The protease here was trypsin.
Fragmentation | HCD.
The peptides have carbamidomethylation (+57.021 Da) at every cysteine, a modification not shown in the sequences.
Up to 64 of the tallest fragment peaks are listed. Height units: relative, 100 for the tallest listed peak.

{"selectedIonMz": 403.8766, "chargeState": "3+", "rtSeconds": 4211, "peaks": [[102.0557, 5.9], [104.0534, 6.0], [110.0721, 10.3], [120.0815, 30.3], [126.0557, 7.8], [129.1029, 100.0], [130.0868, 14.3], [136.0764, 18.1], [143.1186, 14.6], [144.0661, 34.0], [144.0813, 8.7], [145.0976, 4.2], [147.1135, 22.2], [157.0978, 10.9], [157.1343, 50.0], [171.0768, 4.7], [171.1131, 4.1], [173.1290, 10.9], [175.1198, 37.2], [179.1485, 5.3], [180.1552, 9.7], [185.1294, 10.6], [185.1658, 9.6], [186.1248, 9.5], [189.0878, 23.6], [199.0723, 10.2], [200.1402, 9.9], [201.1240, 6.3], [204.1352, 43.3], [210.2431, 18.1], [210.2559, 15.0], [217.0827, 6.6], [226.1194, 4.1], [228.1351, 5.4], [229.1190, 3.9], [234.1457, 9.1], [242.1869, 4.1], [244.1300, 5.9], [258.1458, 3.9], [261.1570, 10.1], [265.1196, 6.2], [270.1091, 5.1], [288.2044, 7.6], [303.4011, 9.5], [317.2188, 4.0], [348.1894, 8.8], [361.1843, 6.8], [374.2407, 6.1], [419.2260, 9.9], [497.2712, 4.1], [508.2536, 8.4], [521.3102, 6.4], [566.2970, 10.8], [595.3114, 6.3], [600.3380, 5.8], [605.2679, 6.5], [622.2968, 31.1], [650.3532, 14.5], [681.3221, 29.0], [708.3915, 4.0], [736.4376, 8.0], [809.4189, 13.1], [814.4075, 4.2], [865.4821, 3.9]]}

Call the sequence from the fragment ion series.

Since the precursor at m/z 403.8766 has charge 3+, its neutral mass is 1208.608 Da.

y ions: C-terminus first, starting mass water plus a proton (19.018):
y1 147.1135: +128.0957 = K
y2 234.1457: +87.0322 = S
y3 348.1894: +114.0437 = N
y4 419.2260: +71.0366 = A
y5 566.2970: +147.0710 = F
y6 681.3221: +115.0251 = D
y7 809.4189: +128.0968 = K
Whole peptide (MH+) minus the last y ion: 400.20 = a gap that this step does not resolve

Sequence with mass gaps: (400.20 Da)KDFANSK.

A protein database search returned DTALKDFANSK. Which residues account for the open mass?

400.20 = DTAL (calculated 400.196)
Whole peptide: calculated 1208.604 Da, measured 1208.608.

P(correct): 99%
Identified fragments:
F immonium: 120.0815
y1-H2O: 129.1029
y1-NH3: 130.0868
y1: 147.1135
a2: 189.0878
b2-H2O: 199.0723
b2: 217.0827
y2: 234.1457
b3-H2O: 270.1091
y3: 348.1894
y4: 419.2260
y9++: 497.2712
y5: 566.2970
y6: 681.3221
y7: 809.4189